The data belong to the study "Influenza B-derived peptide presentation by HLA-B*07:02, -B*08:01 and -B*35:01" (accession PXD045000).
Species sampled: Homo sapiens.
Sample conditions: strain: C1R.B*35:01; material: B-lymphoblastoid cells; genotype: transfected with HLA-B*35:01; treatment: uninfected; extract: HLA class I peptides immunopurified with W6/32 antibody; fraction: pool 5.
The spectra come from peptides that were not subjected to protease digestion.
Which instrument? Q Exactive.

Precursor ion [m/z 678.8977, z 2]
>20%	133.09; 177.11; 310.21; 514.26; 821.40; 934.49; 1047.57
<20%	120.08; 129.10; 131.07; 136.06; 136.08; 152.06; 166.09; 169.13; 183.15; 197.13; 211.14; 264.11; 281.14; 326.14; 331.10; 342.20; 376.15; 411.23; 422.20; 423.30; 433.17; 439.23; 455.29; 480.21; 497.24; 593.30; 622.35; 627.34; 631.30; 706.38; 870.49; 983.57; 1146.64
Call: LPVILDIIKGEM(+15.99) [99%]
Modifications: oxidation on M12
Elemental formula: C62H109N13O18S
Monoisotopic mass: 1355.7734 Da
Precursor mass error: +5.5 ppm
Bond coverage: 8 of 11
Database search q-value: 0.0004
Protein match: Prosaposin (PSAP, P07602)
Location: 114-125
Stretches of unproven order: K9-M12
Assignments: 183.15 a2, 211.14 b2, 310.21 b3, 342.20 internal ILD, 423.30 b4, 455.29 internal ILDI, 480.21 y4, 593.30 y5, 622.35 y11²⁺, 706.38 y6, 821.40 y7, 870.49 y8-CH4SO, 934.49 y8, 983.57 y9-CH4SO, 1047.57 y9, 1146.64 y10